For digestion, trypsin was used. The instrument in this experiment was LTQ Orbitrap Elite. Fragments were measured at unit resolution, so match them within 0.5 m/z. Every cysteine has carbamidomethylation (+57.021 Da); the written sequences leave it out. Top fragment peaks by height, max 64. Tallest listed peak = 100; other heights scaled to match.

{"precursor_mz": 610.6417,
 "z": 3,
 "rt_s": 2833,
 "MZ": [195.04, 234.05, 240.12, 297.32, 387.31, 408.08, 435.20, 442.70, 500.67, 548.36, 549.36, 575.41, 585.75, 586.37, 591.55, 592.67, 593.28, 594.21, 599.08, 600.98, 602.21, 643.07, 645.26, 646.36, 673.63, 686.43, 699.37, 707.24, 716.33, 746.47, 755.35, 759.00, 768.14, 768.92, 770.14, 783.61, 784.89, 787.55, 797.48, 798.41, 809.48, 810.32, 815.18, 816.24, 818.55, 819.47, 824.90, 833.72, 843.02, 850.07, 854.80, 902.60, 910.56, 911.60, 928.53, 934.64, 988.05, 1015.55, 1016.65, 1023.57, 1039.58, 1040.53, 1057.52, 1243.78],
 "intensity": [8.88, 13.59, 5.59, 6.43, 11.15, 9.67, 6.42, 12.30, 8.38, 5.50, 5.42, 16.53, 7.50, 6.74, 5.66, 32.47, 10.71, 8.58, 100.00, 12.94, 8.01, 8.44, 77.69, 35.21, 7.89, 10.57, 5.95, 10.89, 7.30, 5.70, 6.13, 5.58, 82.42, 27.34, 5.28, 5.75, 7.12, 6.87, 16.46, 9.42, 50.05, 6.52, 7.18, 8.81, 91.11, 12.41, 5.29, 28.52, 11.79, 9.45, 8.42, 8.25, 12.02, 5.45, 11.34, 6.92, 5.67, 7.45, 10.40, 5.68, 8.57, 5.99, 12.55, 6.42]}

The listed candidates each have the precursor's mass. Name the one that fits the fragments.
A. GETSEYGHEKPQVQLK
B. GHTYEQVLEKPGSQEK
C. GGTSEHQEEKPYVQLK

Option: B; peptide: GHTYEQVLEKPGSQEK.

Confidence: confident
Identified fragments: 195.04 = b2, 387.31 = y7^2 or y3-NH3, 408.08 = b7^2, 442.70 = y8-H2O^2, 548.36 = y5, 593.28 = b10^2, 645.26 = y6, 646.36 = y6 13C, 686.43 = y12^2, 699.37 = b6-NH3, 716.33 = b6, 755.35 = y7-H2O, 759.00 = y13-H2O^2, 768.14 = y13^2, 797.48 = b7-H2O, 809.48 = y14-H2O^2, 818.55 = y14^2, 902.60 = y8, 910.56 = b8-H2O, 911.60 = b8-H2O 13C, 928.53 = b8, 1015.55 = y9, 1039.58 = b9-H2O, 1057.52 = b9